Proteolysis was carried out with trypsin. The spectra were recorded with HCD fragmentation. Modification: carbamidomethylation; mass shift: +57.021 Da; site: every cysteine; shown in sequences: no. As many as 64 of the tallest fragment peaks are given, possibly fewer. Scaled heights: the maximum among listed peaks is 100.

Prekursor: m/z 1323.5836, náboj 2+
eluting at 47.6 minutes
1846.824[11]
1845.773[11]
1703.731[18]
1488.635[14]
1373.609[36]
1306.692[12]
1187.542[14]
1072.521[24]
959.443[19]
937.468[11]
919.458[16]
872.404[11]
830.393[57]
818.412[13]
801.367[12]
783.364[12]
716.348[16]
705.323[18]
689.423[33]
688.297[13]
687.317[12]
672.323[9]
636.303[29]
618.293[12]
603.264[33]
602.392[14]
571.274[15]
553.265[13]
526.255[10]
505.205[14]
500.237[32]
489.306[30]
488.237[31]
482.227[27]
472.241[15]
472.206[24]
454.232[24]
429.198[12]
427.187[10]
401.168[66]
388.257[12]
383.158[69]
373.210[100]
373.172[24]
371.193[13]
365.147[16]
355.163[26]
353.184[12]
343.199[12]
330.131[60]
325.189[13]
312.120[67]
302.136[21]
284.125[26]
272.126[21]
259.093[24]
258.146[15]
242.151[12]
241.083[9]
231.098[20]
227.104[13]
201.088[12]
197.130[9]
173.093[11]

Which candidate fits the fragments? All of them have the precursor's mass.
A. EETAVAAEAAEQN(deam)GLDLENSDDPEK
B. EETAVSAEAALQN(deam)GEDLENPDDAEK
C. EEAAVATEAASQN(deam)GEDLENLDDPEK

Option: C; peptide: EEAAVATEAASQN(deam)GEDLENLDDPEK.

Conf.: very strong, 99%
Marked peaks:
m/z 173.093: int AT
m/z 201.088: int EA
m/z 227.104: int PE
m/z 231.098: a2
m/z 241.083: b2-18
m/z 242.151: int AAV
m/z 258.146: y2-18
m/z 259.093: b2
m/z 272.126: int EAA
m/z 302.136: a3
m/z 312.120: b3-18
m/z 330.131: b3
m/z 343.199: int AVAT
m/z 371.193: int EAAV
m/z 373.172: a4
m/z 373.210: y3
m/z 383.158: b4-18
m/z 401.168: b4
m/z 472.206: int DLEN
m/z 472.241: a5
m/z 482.227: b5-18
m/z 488.237: y4
m/z 500.237: b5
m/z 553.265: b6-18
m/z 571.274: b6
m/z 603.264: y5
m/z 672.323: b7
m/z 716.348: y6
m/z 801.367: b8
m/z 830.393: y7
m/z 872.404: b9
m/z 959.443: y8
m/z 1072.521: y9
m/z 1187.542: y10
m/z 1373.609: y12
m/z 1488.635: y13
m/z 1703.731: y15